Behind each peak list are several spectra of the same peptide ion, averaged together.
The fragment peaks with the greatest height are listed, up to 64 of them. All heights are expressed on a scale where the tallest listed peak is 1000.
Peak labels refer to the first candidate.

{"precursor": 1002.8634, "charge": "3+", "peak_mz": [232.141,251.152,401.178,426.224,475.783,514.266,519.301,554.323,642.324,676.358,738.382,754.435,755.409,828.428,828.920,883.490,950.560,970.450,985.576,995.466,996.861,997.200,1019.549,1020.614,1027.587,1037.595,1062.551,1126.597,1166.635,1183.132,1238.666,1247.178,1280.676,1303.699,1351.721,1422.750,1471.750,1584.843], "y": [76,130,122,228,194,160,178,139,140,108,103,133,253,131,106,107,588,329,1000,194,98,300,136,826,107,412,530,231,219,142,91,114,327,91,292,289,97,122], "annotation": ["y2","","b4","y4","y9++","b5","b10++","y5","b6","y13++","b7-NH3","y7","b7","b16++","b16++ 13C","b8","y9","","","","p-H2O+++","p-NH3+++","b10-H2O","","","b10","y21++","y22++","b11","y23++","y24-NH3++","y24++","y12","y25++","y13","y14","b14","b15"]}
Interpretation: GSQQLQLKPGESAFIAANESPVTVKGHGR
Certainty: 99%
Also possible: none found
PTMs: none
Share of listed intensity explained: 71%
Bond coverage: 16 of 28
Source protein: Mannose-6-phosphate isomerase (manA, P00946)
Position in protein: 355-383
Protein's organism: Escherichia coli
Order not fixed by the main ion series: G1-Q4, P9-G10, S12-F14, N18-S20, P21-V22, T23-V24, G26-H27, G28-R29

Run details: Taxonomy: Escherichia coli. These are HCD spectra.